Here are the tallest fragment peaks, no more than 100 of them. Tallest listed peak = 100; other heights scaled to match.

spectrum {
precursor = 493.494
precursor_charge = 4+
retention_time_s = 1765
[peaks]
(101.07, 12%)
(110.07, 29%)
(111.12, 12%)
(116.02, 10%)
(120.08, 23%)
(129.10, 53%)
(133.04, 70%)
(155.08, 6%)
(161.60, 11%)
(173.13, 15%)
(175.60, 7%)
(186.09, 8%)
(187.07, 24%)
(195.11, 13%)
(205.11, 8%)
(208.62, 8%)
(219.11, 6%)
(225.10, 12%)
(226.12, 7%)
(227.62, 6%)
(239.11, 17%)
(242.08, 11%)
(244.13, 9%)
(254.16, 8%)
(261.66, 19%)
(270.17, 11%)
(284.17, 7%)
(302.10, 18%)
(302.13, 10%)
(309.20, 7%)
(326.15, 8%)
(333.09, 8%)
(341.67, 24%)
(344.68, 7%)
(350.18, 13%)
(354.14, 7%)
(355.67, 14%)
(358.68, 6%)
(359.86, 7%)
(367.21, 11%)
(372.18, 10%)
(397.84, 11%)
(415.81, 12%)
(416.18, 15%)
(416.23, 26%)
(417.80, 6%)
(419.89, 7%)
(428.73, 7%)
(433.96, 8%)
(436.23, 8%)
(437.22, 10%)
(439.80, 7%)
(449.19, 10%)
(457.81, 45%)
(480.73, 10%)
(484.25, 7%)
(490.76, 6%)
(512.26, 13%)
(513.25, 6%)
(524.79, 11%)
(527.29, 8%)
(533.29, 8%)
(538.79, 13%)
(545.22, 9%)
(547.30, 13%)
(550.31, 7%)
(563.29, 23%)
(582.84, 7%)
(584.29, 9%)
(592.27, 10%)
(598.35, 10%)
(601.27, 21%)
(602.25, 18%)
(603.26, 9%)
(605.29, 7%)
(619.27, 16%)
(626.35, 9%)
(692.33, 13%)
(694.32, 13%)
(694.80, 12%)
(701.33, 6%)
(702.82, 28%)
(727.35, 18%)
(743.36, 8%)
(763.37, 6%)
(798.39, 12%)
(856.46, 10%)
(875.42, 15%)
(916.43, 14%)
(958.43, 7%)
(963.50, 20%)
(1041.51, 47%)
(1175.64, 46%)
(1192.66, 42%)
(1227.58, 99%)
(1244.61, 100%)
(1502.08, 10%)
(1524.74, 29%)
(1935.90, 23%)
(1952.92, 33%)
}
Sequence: KTHSLC[Carbamidomethyl]PRLVC[Carbamidomethyl]GDKDQG
Chance of being right: 99%
Close rivals: none close
Modifications: carbamidomethylation on C6 and carbamidomethylation on C11
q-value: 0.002
Protein match: Apolipoprotein C-IV (APOC4, P55056)
Position in protein: 111-127
Measured neutral mass: 1969.947 Da
Order not fixed by the main ion series: K1-H3, P7-R8, G12-D13, K14-G17
Peak assignments: y11 (1244.61), y11-NH3 (1227.58), imm. C(cam) (133.04), b10-NH3 (1175.64), b10 (1192.66), imm. H (110.07), b13 (1524.74), y12^2 (702.82), y2-NH3 (187.07), y3-NH3 (302.10), b6 (727.35), y6-NH3 (602.25), TH internal (239.11), y6 (619.27), b15-H2O^2 (875.42), GDKD internal (416.18), b6-NH3^2 (355.67), b9^2 (547.30), y12-NH3^2 (694.32), b9-NH3^2 (538.79), b3-NH3 (350.18), imm. Q (101.07), HS internal (225.10), b3 (367.21), b4-NH3 (437.22), y5-NH3 (545.22), PRLVC[Carbamidomethyl] internal (626.35), DK internal (244.13), y2-H2O (186.09), THS internal (326.15), PR internal (254.16), b4-H2O (436.23), b5^2 (284.17), b5-NH3 (550.31), b3-NH3^2 (175.60), b8^2 (490.76), b4-NH3^2 (219.11), b4^2 (227.62)

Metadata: organism=Homo sapiens. Experimental condition: material: serum. The spectra come from peptides that were not subjected to protease digestion. The instrument in this experiment was Q Exactive.